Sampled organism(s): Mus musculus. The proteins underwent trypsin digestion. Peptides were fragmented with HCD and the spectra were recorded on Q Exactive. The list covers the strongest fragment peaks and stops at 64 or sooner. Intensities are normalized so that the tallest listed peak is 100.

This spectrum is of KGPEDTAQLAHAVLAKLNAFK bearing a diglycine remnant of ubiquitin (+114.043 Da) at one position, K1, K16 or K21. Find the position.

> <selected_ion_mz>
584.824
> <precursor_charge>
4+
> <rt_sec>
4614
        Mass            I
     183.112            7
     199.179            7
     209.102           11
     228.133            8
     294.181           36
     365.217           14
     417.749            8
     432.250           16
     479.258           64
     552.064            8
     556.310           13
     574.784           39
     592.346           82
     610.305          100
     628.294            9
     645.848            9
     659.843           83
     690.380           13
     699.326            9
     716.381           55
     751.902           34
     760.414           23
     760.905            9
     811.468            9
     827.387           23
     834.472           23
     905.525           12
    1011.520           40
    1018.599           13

Localization to K16 is in line with y2 at 294.181, y3 at 365.217 and y5 at 592.346; localization to K21 is not. A modification at K16 accounts for b12 2+ at 610.305, b13 2+ at 659.843 and b14 2+ at 716.381, whereas one at K1 does not. The position is K16, as in KGPEDTAQLAHAVLAK[GG]LNAFK.

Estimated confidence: 99%
Fragment ions:
m/z 294.18: y2
m/z 365.22: y3
m/z 183.11: y3 2+
m/z 479.26: y4
m/z 592.35: y5
m/z 834.47: y6
m/z 417.75: y6 2+
m/z 905.53: y7
m/z 1018.60: y8
m/z 628.29: b6
m/z 699.33: b7
m/z 827.39: b8
m/z 1011.52: b10
m/z 574.78: b11 2+
m/z 610.31: b12 2+
m/z 659.84: b13 2+
m/z 716.38: b14 2+
m/z 751.90: b15 2+
m/z 209.10: int. AH
m/z 228.13: int. LN